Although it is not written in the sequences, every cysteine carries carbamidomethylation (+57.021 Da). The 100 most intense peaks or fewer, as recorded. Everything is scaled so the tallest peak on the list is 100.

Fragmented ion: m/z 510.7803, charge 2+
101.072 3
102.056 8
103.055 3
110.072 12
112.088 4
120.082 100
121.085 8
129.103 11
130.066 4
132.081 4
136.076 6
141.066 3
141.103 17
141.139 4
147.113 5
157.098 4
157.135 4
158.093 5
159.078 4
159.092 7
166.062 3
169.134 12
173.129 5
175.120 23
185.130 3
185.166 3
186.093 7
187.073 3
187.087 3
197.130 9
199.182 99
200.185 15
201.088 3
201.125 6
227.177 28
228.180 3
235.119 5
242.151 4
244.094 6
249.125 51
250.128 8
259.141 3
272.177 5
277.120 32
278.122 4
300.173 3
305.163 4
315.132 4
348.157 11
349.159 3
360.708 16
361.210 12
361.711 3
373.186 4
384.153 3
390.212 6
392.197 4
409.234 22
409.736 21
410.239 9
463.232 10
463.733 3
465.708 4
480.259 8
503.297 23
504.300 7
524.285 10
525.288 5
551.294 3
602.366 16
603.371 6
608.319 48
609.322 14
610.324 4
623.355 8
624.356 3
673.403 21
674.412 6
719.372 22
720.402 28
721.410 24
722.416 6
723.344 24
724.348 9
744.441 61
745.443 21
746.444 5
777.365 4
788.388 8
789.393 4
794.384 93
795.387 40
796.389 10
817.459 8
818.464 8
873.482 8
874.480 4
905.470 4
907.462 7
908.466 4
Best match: FEAAVLNTR (99%)
Modifications: none | Calculated monoisotopic mass: 1019.5400 Da | Mass error: +5.9 ppm | Cleavages seen: 7 of 8 | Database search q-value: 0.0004 | Source protein: NADH-ubiquinone oxidoreductase 78 kDa subunit, mitochondrial (CAALFM_CR10140WA, A0A1D8PU51) | Location: 406-414 | Organism: Candida albicans | Residues the ladder does not order: N7-T8
Assigned peaks: 175.120 [y1] | 390.212 [y3] | 503.297 [y4] | 602.366 [y5] | 673.403 [y6] | 744.441 [y7] | 873.482 [y8] | 277.120 [b2] | 348.157 [b3] | 158.093 [y1-NH3] | 259.141 [y2-NH3] | 373.186 [y3-NH3] | 249.125 [a2] | 242.151 [int(AAV)] | 102.056 [E immonium] | 112.088 [R-NH3 immonium] | 120.082 [F immonium] | 121.085 [F immonium+i] | 250.128 [a2+i] | 278.122 [b2+i] | 349.159 [b3+i] | 504.300 [y4+i] | 603.371 [y5+i] | 674.412 [y6+i] | 745.443 [y7+i] | 746.444 [y7+2i] | 874.480 [y8+i]
Probable co-eluting peptide: LIADGAASFR [z=2] - 227.177 [b2] | 480.259 [y4] | 551.294 [y5] | 608.319 [y6] | 723.344 [y7] | 794.384 [y8]

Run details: The sample comes from Candida albicans. Conditions of this sample: material: isolated mitochondria; extract: FASP trypsin digest. Digestion was done with trypsin. The instrument was LTQ Orbitrap Elite, and the fragmentation method was HCD.